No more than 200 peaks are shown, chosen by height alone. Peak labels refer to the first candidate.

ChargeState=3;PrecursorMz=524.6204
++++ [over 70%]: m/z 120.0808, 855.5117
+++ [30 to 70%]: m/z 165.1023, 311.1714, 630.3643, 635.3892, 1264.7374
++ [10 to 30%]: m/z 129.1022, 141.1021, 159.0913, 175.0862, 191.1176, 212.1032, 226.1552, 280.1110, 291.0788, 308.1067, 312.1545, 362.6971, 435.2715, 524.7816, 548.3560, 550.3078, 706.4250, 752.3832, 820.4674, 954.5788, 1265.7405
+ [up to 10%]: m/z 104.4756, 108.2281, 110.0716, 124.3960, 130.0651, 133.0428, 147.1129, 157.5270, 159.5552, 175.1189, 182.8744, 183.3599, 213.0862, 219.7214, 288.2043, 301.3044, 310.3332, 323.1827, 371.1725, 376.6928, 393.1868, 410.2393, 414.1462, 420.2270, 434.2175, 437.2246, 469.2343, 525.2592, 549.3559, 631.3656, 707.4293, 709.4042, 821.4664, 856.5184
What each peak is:
120.0808,imm. F
129.1022,y1-H2O
133.0428,imm. C(cam)
147.1129,y1
280.1110,a2
308.1067,b2
311.1714,int PNV
371.1725,int PLC[+57.0215]
410.2393,int PNVV
420.2270,y3
630.3643,y5
631.3656,y5+i
635.3892,int PNVVPK
709.4042,int PKPLC[+57.0215]I
855.5117,y7
856.5184,y7+i
954.5788,y8
1264.7374,y11
1265.7405,y11+i
Match: FC[+57.0215]PNVVPKPLC[+57.0215]IK - high
PTMs: carbamidomethylation on C2 and carbamidomethylation on C11
Precursor error: +1.9 ppm
Matched intensity: 50%
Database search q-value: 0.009
Protein match: Allergen Api m 6.03 / Api m 6.04 (P83563)
Position in protein: 53-65
Measured neutral mass: 1570.839 Da
Order not fixed by the main ion series: F1-C2, P3-V5, P7-K8, P9-L10, C11-I12

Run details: The sample was taken from Apis mellifera. Sample details: material: crude venom. Protease for the digest: trypsin. Instrument = Q Exactive HF-X.